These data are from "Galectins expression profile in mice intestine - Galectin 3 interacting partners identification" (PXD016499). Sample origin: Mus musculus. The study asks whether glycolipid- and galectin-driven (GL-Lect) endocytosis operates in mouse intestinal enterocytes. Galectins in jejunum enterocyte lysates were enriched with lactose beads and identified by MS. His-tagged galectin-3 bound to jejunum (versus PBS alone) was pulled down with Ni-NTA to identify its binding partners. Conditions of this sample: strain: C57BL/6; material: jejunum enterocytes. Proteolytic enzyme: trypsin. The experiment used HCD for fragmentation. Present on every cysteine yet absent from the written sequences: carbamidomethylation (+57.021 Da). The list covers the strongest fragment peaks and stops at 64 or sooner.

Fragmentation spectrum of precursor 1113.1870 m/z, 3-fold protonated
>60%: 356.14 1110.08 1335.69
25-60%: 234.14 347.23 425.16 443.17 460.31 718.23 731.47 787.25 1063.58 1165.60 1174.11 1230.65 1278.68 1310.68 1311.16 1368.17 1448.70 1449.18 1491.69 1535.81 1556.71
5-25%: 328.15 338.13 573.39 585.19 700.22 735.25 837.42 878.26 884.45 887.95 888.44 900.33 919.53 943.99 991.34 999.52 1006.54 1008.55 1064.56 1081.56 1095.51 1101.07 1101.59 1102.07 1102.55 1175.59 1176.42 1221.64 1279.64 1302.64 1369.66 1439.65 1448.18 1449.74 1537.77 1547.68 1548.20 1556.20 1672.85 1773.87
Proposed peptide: (+26.02)-EAESCDCLQGFQLTHSLGGGTGSGMGTLLISK, probability 85%
Modified residues: an acetaldehyde adduct on the N-terminus | Error: -1.0 ppm | Share of listed intensity explained: 71% | Backbone bonds with an ion: 23 of 31 | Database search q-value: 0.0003 | Measured neutral mass: 3336.539 Da | Order not shown by the fragments: E1-A2, F11-Q12, L13-T14, S16-L17, G20-T21, G24-M25, G26-T27, S31-K32
Annotated peaks:
234.14	y2
328.15	a3
338.13	b3-H2O
347.23	y3
356.14	b3
425.16	b4-H2O
443.17	b4
460.31	y4
573.39	y5
585.19	b5-H2O
700.22	b6-H2O
718.23	b6
731.47	y7
878.26	b7
919.53	y9
943.99	y20(2+)
991.34	b8
999.52	y21-NH3(2+)
1006.54	y10
1063.58	y11
1081.56	y22(2+)
1101.07	y23-H2O(2+)
1110.08	y23(2+)
1165.60	y24-NH3(2+)
1174.11	y24(2+)
1176.42	b10
1221.64	y13
1230.65	y25(2+)
1278.68	y14
1310.68	y26(2+)
1335.69	y15
1368.17	y27(2+)
1439.65	b28(2+)
1448.18	y28(2+)
1491.69	y29(2+)
1535.81	y17
1556.20	y30(2+)
1556.71	y30(2+) 13C
1672.85	y18